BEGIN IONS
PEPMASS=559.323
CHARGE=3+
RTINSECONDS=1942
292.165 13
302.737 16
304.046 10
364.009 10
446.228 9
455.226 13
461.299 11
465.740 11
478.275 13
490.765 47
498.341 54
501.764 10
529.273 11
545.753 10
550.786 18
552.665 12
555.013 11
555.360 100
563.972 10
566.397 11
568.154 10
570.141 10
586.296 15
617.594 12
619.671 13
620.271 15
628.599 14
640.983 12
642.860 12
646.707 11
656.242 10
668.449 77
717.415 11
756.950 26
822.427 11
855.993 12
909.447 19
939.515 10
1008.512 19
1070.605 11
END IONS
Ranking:
- YKWKTDSVIGPIRL 0.99
Mods: none | Molecular formula: C79H126N20O20 | Calculated mass: 1674.9457 Da | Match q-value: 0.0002 | Taxon: Mus musculus | Precursor neutral mass: 1674.947 Da | Order taken from the database: W3-K4, T5-D6, P11-L14
What each peak is:
b2: 292.165
b7-H2O²⁺: 446.228
b7²⁺: 455.226
y4: 498.341
y5: 555.360
y6: 668.449
y13²⁺: 756.950
b6: 822.427
b7: 909.447
b8: 1008.512
y10: 1070.605

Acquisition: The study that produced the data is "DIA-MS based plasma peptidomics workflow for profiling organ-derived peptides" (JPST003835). The analysed material came from Mus musculus. Sample details: material: pancreas; extract: endogenous peptide extract. Digestion protocol: none (no protease). Analysis was carried out on timsTOF HT.